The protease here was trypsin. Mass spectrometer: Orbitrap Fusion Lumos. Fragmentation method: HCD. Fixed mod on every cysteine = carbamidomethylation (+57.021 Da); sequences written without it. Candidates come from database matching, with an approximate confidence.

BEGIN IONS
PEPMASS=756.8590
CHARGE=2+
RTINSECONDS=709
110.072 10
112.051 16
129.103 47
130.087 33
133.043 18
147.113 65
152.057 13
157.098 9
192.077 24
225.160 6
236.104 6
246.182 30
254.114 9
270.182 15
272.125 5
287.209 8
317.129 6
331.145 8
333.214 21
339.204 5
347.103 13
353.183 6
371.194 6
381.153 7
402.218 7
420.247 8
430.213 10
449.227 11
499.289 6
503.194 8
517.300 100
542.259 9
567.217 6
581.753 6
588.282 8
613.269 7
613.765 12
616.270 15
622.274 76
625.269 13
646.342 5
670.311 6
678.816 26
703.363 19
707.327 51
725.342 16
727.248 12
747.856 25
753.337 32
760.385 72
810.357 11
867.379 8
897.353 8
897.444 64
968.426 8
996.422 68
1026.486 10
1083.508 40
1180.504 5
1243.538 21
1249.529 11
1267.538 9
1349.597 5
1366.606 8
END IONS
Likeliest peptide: VGICGEHGGEPSSVK
Conf.: 99%
Calculated mass: 1511.7038 Da; Error: -0.3 ppm; Bond coverage: 14 of 14; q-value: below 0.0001; Measured neutral mass: 1511.703 Da
Matched peaks: 147.113: y1 | 246.182: y2 | 333.214: y3 | 420.247: y4 | 517.300: y5 | 646.342: y6 | 703.363: y7 | 760.385: y8 | 897.444: y9 | 449.227: y9++ | 1026.486: y10 | 1083.508: y11 | 542.259: y11++ | 1243.538: y12 | 622.274: y12++ | 678.816: y13++ | 707.327: y14++ | 157.098: b2 | 270.182: b3 | 430.213: b4 | 753.337: b7 | 810.357: b8 | 867.379: b9 | 996.422: b10 | 1180.504: b12 | 1267.538: b13 | 1366.606: b14 | 130.087: y1-NH3 | 499.289: y5-H2O | 613.269: y12-H2O++ | 613.765: y12-NH3++ | 581.753: b12-H2O++ | 1249.529: b13-H2O | 625.269: b13-H2O++ | 129.103: a2 | 402.218: a4 | 725.342: a7 | 968.426: a10 | 747.856: precursor-H2O++ | 254.114: int PSS-H2O | 272.125: int PSS | 331.145: int GIC | 347.103: int CGE | 371.194: int PSSV | 381.153: int GEHG | 110.072: Imm-H | 133.043: Imm-C(cam)